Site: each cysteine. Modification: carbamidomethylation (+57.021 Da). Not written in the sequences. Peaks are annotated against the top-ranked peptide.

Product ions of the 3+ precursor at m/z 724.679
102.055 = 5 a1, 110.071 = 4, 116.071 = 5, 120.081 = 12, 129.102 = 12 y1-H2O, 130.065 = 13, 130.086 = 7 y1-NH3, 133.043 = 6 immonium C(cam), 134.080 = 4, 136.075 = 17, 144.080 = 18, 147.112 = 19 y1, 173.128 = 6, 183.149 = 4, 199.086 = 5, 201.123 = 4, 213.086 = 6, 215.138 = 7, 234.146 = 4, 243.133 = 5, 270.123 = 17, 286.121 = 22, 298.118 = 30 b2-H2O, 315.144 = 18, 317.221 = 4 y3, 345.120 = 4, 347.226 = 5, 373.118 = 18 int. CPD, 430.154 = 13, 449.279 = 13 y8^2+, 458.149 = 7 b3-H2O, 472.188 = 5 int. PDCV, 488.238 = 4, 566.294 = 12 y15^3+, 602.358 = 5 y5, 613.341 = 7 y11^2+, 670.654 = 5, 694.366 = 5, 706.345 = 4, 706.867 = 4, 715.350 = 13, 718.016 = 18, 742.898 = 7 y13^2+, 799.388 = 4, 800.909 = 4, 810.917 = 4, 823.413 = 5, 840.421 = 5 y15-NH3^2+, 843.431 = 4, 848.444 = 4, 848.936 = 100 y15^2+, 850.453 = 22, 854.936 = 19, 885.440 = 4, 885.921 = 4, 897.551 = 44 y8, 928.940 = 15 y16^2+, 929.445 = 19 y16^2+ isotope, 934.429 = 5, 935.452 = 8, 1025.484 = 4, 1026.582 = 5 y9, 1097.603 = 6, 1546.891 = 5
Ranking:
* (ac)-SWCPDCVQAEPVVREGLK (99%)
Molecular formula: C93H146N26O30S2 | Share of listed intensity explained: 50% | Protein: Thioredoxin domain-containing protein 17 (TXNDC17, Q9BRA2) | Stretches of unproven order: S1-W2, P4-D5, C6-V7, Q8-A9, P11-V13, R14-E15, G16-L17

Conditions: In terms of species, the sample is from Homo sapiens. The sample: material: colorectal tissue, microdissected cells (FFPE); clinical group: cancer. The protein sample was treated with trypsin for digestion. Fragmentation technique: HCD.